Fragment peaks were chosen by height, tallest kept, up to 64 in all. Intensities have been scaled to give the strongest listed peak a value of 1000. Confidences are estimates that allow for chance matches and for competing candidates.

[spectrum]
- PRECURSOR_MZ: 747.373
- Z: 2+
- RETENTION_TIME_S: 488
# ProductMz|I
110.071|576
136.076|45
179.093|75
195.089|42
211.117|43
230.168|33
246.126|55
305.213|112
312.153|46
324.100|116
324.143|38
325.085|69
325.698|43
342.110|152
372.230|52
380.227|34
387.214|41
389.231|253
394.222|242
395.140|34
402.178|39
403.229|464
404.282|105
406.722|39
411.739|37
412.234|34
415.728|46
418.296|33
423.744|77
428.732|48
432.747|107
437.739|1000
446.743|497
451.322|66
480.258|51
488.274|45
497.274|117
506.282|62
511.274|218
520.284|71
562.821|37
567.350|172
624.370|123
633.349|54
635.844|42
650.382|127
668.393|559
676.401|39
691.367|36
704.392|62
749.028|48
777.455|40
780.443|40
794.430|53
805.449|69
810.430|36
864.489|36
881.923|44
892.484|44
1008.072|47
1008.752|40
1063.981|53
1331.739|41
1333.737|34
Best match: [+304.2071]-VYTHSFLC[+57.0215]Y (98%)
Modifications: a TMTpro tag on the N-terminus and carbamidomethylation on C8; Formula: C64[13C]7H101N13[15N]2O18S; Monoisotopic mass: 1492.7345 Da; Explained intensity: 66%; Bond coverage: 7 of 8
Peak labels: 110.07: imm. H, 136.08: imm. Y, 305.21: tag ion, 324.10: y2-H2O, 342.11: y2, 394.22: b4-H2O^2, 402.18: internal YTH, 403.23: b4^2, 404.28: b1, 437.74: b5-H2O^2, 446.74: b5^2, 511.27: b6-H2O^2, 520.28: b6^2, 567.35: b2, 650.38: b3-H2O, 668.39: b3, 777.46: a4, 805.45: b4, 864.49: a5, 892.48: b5

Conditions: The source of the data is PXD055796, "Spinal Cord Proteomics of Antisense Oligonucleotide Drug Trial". The sample material stems from Homo sapiens. The sample: run type: fraction series; material: spinal cord tissue; extract: high-pH reversed-phase peptide fraction; fraction: 05. The protease here was trypsin. These are HCD spectra acquired on Orbitrap Astral.